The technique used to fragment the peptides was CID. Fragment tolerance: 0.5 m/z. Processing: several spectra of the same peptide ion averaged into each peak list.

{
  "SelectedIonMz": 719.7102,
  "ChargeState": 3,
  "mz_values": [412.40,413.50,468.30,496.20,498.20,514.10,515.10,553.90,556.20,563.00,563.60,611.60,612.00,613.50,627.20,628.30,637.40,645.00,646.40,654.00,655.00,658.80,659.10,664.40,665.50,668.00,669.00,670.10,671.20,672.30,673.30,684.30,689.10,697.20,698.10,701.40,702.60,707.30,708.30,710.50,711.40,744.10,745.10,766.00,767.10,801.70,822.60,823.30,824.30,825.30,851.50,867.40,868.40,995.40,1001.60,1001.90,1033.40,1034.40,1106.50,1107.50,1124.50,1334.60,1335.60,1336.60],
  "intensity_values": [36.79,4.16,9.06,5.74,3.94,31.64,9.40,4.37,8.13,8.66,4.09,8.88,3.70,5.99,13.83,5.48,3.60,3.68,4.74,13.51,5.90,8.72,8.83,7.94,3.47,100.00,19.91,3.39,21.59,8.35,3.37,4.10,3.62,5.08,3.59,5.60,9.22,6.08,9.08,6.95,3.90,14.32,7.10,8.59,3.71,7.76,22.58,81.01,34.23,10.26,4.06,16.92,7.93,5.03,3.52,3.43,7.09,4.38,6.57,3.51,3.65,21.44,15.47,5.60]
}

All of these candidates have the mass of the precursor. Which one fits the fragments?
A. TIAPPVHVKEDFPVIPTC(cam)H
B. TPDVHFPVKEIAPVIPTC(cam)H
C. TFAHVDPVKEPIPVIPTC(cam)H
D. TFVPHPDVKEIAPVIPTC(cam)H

Choose C, TFAHVDPVKEPIPVIPTC(cam)H. Matched fragment ions of the b and y series: 10 for A, 11 for B, 21 for C and 9 for D.

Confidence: very high
Peak annotations: b12++ = 668.00, y7+ = 823.30, y7++ = 412.40, y7+ M+1 = 824.30, y4+ = 514.10, b15++ = 822.60, b6+ = 671.20, b12+ = 1334.60, b8+ = 867.40, b12+ M+1 = 1335.60, y13++ = 744.10, y5+ = 627.20, y4+ M+1 = 515.10, y6-H2O+ = 708.30, b11++ = 611.60, b12-H2O++ = 658.80, b10++ = 563.00, b14++ = 766.00, b6+ M+1 = 672.30, b5+ = 556.20, b8+ M+1 = 868.40, y9+ = 1033.40, b10-H2O+ = 1106.50, b13-H2O++ = 707.30, y5+ M+1 = 628.30, b9+ = 995.40, y9+ M+1 = 1034.40, b9++ = 498.20, b10+ = 1124.50, b18++ = 1001.60